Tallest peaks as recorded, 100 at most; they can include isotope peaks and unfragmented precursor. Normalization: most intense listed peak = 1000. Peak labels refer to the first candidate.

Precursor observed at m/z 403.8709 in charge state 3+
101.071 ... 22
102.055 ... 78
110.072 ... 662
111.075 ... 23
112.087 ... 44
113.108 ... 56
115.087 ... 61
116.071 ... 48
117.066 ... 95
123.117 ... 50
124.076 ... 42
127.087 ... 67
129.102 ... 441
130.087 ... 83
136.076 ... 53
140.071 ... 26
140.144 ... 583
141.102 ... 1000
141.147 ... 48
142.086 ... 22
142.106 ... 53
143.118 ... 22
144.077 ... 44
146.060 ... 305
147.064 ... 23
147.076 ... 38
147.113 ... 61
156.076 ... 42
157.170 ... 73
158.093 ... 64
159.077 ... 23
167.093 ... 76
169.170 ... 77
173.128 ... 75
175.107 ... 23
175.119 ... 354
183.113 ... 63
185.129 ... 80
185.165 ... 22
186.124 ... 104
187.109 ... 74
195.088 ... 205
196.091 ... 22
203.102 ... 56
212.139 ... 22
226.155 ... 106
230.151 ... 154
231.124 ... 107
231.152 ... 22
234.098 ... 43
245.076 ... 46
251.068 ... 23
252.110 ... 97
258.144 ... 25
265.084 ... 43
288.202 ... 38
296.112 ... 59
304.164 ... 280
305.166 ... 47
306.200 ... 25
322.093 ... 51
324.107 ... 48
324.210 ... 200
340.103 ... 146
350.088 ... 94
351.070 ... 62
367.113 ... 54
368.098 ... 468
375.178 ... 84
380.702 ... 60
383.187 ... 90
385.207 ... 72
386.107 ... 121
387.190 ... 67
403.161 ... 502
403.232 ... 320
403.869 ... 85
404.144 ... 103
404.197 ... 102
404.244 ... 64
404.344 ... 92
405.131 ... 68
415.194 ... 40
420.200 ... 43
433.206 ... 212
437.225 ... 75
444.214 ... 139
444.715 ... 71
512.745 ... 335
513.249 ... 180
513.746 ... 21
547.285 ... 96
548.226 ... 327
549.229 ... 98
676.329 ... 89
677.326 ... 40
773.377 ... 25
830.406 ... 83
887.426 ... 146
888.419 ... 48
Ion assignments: 175.119 y(1), 304.164 y(2), 433.206 y(3), 548.226 y(4), 676.329 y(5), 773.377 y(6), 387.190 y(6)^2+, 830.406 y(7), 887.426 y(8), 444.214 y(8)^2+, 512.745 y(9)^2+, 186.124 b(1), 437.225 b(4), 158.093 y(1)-NH3, 415.194 y(3)-H2O, 420.200 b(4)-NH3, 403.869 prec^3+, 252.110 internal HGG, 102.055 imm(E), 110.072 imm(H), 112.087 imm(R-NH3), 111.075 imm(H) M+1, 305.166 y(2) M+1, 444.715 y(8)^2+ M+1, 513.249 y(9)^2+ M+1, 513.746 y(9)^2+ M+2, 549.229 y(4) M+1, 677.326 y(5) M+1
Best match: (cam)-KHGGPKDEER
Assignment confidence: moderate
Could also be: KH(cam)GGPKDEER [very weak]; K(cam)HGGPKDEER [very weak]
Precursor neutral mass: 1208.591 Da

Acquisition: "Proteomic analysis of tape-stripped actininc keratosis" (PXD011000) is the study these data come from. Source species: Homo sapiens. Protease: trypsin. MS/MS on Q Exactive, fragmentation by HCD.